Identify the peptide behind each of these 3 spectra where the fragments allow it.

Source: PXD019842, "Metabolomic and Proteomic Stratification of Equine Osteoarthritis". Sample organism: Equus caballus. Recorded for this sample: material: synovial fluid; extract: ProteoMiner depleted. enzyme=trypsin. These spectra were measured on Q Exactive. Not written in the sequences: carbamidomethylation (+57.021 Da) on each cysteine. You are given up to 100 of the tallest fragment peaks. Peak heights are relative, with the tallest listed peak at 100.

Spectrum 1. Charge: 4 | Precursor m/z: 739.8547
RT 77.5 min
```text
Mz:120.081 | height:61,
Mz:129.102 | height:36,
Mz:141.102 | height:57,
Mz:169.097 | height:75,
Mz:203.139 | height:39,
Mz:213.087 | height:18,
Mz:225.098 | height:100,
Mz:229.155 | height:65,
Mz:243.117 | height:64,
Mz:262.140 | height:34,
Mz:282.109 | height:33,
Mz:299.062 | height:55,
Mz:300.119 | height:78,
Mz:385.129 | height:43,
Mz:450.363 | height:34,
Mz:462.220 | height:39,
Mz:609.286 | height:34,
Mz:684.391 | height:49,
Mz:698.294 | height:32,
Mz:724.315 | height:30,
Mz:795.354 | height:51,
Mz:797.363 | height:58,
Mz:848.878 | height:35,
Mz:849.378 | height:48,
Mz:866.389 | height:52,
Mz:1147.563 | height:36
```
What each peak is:
120.081,immonium F
129.102,y1-H2O
141.102,PA-CO internal
169.097,PA internal
225.098,b2
262.140,y2
282.109,PSD-H2O internal
300.119,PSD internal
385.129,b3
462.220,y4
609.286,y5
698.294,b6
724.315,y6
795.354,y7
797.363,b7
848.878,b15^2+
849.378,b15^2+ M+1
866.389,y8
1147.563,y11
Best candidate: SHCIAEVKEDDLPSDLPALAADFAEDK
Reliability: 0.90
Calculated monoisotopic mass: 2955.3808 Da
Precursor mass error: +3.0 ppm
Protein: Albumin (ALB, P35747)
Residues: 310-336

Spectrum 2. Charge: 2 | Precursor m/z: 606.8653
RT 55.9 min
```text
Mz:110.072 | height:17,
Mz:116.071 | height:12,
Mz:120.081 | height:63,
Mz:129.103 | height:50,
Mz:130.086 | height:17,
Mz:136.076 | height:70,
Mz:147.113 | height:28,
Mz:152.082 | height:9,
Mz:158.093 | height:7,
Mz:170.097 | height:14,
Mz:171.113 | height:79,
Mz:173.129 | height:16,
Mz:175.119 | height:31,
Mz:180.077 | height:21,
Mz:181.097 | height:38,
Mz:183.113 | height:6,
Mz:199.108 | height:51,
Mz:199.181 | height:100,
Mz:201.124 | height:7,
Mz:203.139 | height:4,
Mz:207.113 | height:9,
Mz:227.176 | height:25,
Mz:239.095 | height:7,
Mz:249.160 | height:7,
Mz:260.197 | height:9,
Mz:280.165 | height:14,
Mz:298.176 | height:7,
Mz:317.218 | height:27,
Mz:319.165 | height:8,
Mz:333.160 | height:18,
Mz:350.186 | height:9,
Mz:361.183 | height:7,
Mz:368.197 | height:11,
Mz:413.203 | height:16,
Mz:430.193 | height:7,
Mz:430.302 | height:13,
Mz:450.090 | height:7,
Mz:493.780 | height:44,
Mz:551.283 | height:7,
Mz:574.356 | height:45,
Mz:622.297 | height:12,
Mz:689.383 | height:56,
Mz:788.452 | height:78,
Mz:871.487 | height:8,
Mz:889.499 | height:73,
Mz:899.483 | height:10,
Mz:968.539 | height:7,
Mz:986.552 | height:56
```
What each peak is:
129.103,y1-H2O
130.086,y1-NH3
147.113,y1
171.113,LG internal
173.129,TV-CO internal
181.097,PT-H2O internal
183.113,TV-H2O internal
199.108,PT internal
199.181,a2
201.124,TV internal
227.176,b2
260.197,y2
280.165,PTV-H2O internal
298.176,PTV internal
317.218,y3
413.203,PTVD internal
430.302,y4
493.780,y10^2+
574.356,y6
689.383,y7
788.452,y8
871.487,y9-H2O
889.499,y9
968.539,y10-H2O
986.552,y10
Best candidate: ILPTVDGSLGLK
Reliability: 0.99
Calculated monoisotopic mass: 1211.7125 Da
Precursor mass error: +2.9 ppm

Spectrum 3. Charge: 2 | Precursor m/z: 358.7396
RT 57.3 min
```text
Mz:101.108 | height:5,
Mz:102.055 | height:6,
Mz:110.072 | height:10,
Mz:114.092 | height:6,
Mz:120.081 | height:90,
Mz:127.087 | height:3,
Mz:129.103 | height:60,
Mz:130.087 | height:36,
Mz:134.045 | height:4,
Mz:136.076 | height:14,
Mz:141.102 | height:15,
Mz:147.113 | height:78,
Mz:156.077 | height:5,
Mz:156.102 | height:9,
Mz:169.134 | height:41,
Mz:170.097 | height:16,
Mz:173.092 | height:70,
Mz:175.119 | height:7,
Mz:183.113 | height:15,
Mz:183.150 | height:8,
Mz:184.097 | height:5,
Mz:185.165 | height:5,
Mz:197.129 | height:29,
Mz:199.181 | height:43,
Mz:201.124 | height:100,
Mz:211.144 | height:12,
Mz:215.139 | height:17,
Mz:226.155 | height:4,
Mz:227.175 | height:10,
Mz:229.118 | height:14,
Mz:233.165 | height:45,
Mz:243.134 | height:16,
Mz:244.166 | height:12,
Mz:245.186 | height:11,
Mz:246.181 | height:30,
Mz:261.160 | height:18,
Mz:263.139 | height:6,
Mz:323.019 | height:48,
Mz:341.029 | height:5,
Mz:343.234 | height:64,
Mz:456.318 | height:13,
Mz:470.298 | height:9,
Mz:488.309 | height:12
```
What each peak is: nothing assigned
Best candidate: no peptide assigned